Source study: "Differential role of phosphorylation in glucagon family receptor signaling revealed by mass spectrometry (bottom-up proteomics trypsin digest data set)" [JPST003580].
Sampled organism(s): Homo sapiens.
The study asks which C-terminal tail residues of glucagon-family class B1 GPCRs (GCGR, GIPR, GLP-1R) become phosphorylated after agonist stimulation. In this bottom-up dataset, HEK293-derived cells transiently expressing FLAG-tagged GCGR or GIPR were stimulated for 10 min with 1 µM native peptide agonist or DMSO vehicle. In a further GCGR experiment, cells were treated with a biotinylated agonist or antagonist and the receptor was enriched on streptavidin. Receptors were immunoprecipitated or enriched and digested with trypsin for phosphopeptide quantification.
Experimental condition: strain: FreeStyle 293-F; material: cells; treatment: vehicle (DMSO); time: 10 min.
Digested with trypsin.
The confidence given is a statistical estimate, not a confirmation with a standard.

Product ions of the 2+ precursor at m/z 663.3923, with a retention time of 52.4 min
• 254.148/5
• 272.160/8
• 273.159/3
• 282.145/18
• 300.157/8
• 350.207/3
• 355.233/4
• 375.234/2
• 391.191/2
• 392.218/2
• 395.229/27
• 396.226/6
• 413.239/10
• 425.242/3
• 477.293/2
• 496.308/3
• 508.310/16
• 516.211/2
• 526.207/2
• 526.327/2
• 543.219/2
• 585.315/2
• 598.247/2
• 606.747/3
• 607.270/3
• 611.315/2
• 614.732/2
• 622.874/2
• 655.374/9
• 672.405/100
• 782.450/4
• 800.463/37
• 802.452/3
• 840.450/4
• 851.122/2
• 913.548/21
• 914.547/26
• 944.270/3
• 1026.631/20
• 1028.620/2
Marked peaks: a2 at 272.160, b2-H2O at 282.145, b2 at 300.157, int. LLQ at 355.233, y3 at 375.234, y7-NH3++ at 392.218, b3-H2O at 395.229, b3 at 413.239, b4-H2O at 508.310, b4 at 526.327, y6-NH3 at 655.374, y6 at 672.405, y7-H2O at 782.450, y7 at 800.463, y8 at 913.548, y9 at 1026.631
Leading candidate: E(cam)LLLQPVTISR
Estimated confidence: 40%
Next best: (cam)-ELLLQPVTISR (confidence 15%); anything else (confidence 45%)
Localization is not certain.